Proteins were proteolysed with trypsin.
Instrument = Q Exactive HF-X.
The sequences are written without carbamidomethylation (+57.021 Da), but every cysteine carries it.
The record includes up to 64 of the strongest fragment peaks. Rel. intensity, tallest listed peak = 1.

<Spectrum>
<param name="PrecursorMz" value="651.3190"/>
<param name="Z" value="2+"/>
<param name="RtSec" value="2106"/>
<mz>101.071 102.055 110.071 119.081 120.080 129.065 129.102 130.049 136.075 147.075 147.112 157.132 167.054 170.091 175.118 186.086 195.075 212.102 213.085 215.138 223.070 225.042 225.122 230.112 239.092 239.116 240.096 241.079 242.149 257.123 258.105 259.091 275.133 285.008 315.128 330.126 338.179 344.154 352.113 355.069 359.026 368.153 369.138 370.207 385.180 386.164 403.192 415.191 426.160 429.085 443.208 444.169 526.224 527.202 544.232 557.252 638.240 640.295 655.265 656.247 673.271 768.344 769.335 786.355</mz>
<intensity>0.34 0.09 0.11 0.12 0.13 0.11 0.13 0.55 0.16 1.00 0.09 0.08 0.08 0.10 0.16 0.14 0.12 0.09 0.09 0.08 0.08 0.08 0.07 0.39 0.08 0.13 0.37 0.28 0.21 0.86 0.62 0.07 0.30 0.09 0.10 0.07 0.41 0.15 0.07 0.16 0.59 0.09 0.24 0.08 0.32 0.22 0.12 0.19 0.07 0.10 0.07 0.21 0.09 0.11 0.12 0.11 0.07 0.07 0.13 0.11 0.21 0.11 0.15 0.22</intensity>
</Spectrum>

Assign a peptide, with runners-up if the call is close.
TQNAEEIIQQQ
Conf.: 0.99

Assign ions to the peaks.
y1 +Q = 147.075, y2 +Q = 275.133, y3 +Q = 403.192, b2 +TQ = 230.112, b3 +N = 344.154, b4 +A = 415.191, b5 +E = 544.232, b6 +E = 673.271, b7 +I = 786.355, y1-H2O = 129.065, y1-NH3 = 130.049, y2-H2O = 257.123, y2-NH3 = 258.105, y3-H2O = 385.180, y3-NH3 = 386.164, b2-H2O = 212.102, b2-NH3 = 213.085, b5-H2O = 526.224, b5-NH3 = 527.202, b6-H2O = 655.265, b6-NH3 = 656.247, b7-H2O = 768.344, b7-NH3 = 769.335, internal NA = 186.086, internal EE-H2O = 241.079, internal IQ = 242.149, internal EE = 259.091, internal NAE = 315.128, internal AEE = 330.126, internal IQQ = 370.207, internal AEEI = 443.208, internal NAEE = 444.169, imm(Q) = 101.071, imm(E) = 102.055

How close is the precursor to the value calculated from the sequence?
Compared with the calculated m/z (651.3202), the error amounts to -1.9 ppm.

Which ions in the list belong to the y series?
y1, y2 and y3.